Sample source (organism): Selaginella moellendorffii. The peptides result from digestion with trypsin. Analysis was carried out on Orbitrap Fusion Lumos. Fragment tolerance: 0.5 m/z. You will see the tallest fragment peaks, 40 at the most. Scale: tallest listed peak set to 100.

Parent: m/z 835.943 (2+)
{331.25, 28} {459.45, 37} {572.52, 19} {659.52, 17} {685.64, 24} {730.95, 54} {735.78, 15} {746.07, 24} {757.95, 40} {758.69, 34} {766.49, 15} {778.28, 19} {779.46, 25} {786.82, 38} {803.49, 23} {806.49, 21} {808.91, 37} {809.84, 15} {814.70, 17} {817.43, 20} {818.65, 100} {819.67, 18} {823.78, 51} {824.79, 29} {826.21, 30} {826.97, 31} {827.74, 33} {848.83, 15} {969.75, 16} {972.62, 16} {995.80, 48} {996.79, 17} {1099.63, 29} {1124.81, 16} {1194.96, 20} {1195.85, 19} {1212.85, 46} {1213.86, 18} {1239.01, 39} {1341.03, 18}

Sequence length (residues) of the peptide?
Number of residues: 14.

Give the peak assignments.
823.78 = b(7)+, 995.80 = y(8)+, 1212.85 = b(10)+, 757.95 = y(12)++, 1239.01 = y(10)+, 786.82 = y(13)++, 459.45 = y(4)+, 826.97 = prec-H2O++, 824.79 = b(7)+ 13C, 1099.63 = b(9)+, 331.25 = y(3)+, 685.64 = y(6)+, 806.49 = b(7)-NH3+, 572.52 = y(5)+, 1341.03 = b(11)+, 1213.86 = b(10)+ 13C, 996.79 = y(8)+ 13C, 659.52 = b(6)-NH3+, 1124.81 = y(9)+, 848.83 = y(7)+

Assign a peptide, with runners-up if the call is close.
VGFENEFYLLKPSK - very high, 99%

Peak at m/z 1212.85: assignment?
The peak at m/z 1212.85 belongs to b(10)+, i.e. the first 10 residues (VGFENEFYLL), charge 1+.

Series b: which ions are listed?
b7, b9, b10 and b11.

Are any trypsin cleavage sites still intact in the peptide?
Missed cleavages: none.

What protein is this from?
GS catalytic domain-containing protein (SELMODRAFT_168945, D8R856), residues 535 to 548 (not unique: other genes encoding it, 1).